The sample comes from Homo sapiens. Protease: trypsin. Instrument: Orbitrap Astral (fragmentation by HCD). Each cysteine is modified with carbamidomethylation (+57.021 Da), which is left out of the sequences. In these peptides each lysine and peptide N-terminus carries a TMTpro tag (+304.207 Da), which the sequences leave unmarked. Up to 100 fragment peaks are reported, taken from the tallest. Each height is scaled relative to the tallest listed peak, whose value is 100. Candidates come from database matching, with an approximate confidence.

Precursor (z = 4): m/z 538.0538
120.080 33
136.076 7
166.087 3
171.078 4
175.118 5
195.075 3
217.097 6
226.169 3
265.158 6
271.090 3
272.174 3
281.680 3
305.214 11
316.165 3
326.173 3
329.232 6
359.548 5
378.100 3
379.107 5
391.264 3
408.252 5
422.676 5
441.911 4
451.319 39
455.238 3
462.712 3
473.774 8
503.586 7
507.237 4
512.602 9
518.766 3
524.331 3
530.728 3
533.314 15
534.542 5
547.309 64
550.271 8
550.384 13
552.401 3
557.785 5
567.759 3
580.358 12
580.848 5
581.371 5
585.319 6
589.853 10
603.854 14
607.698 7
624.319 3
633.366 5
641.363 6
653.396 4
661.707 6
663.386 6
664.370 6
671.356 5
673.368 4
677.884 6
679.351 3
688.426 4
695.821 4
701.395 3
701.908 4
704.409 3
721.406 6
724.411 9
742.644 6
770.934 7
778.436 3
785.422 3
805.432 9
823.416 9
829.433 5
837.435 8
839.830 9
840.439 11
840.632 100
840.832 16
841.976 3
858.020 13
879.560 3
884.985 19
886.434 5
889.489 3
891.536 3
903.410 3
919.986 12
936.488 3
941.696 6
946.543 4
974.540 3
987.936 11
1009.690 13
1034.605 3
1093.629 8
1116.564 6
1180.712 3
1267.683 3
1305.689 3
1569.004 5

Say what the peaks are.
| m/z | ion |
|---|---|
| 451.319 | y1+ |
| 580.358 | y2+ |
| 408.252 | b5++ |
| 946.543 | b6+ |
| 473.774 | b6++ |
| 1093.629 | b7+ |
| 547.309 | b7++ |
| 603.854 | b8++ |
| 785.422 | b11++ |
| 281.680 | y2-H2O++ |
| 778.436 | y4-H2O+ |
| 120.080 | F immonium |
| 305.214 | intact tag |

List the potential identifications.
RPVSAMFIFSEEK, 95%

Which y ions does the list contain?
y1 and y2.

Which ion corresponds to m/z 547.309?
The identity of the m/z 547.309 peak is b7++: the first 7 residues (RPVSAMF), charge 2+.